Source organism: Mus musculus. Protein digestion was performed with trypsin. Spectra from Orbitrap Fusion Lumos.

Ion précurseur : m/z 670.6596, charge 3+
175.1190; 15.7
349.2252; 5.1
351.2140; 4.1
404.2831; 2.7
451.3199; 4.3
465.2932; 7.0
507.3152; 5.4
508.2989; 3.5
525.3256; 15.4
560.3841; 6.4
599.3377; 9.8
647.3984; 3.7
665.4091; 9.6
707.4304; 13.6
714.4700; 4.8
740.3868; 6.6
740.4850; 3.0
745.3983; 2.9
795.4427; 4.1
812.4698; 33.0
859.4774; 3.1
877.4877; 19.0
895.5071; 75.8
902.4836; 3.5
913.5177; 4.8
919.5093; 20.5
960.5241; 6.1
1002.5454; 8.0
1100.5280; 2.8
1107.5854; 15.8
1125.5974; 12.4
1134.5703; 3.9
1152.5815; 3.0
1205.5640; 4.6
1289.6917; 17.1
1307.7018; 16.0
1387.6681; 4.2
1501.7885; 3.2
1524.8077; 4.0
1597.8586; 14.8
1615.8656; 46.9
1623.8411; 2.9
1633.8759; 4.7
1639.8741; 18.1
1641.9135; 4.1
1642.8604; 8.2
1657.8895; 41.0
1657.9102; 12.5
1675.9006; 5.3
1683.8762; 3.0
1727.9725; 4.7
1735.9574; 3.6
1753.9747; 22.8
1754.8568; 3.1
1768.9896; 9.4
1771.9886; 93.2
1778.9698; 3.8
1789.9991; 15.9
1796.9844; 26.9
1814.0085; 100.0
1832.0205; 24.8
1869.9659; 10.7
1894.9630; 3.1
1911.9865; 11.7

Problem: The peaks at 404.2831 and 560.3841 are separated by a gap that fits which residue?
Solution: The residue mass of arginine (R) is 156.1011, which matches the gap of 156.1010.

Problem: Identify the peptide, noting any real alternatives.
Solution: [+304.2071]-VRHDT[+79.9663]PDLS[+79.9663]PPRR
Probability: 99%

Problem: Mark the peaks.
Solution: y1 at 175.12 | b3(2+) at 349.23 | internal PPR at 351.21 | b1 at 404.28 | y4-18 at 507.32 | y4-17 at 508.30 | y4 at 525.33 | b2 at 560.38 | y6-98 at 707.43 | b4-17 at 795.44 | b4 at 812.47 | b5-98 at 895.51 | y8-98 at 919.51 | y9-98 at 1100.53 | b7-98 at 1107.59 | b7 at 1205.56 | b9-98 at 1387.67

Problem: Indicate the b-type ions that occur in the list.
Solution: b1, b2, b3, b4 and b7.